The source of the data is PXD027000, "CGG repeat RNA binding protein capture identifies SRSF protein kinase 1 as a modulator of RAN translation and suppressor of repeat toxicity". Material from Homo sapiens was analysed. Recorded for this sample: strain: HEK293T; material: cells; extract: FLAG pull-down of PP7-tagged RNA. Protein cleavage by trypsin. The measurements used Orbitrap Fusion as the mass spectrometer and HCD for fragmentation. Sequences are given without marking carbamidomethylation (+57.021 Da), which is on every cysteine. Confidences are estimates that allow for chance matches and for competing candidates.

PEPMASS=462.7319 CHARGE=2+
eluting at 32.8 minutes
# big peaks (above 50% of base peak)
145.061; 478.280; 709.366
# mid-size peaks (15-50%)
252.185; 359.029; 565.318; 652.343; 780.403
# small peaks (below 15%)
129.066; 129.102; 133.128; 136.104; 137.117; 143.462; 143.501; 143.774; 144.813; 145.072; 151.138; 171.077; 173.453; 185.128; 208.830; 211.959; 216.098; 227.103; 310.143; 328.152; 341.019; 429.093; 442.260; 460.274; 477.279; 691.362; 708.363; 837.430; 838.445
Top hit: SGAGSSPETK[Label:2H(4)]
Reliability: secure, 99%
Also possible: nothing close
PTMs: a SILAC label on K10
Mass error: -0.6 ppm
Bonds covered: 8 of 9
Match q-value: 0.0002
Source protein: Serine/arginine repetitive matrix protein 2 (SRRM2, Q9UQ35)
Position in protein: 1214-1223
Species: Homo sapiens
Precursor neutral mass: 923.449 Da
Order taken from the database: P7-E8
Peak identities: y7 709.366 | b2 145.061 | y4 478.280 | y8 780.403 | y6 652.343 | y5 565.318 | y2 252.185 | b3 216.098 | y7-18 691.362 | int. PET 328.152 | y9 837.430 | int. GA 129.066 | y1 151.138 | int. PE 227.103 | y4-18 460.274 | y1-18 133.128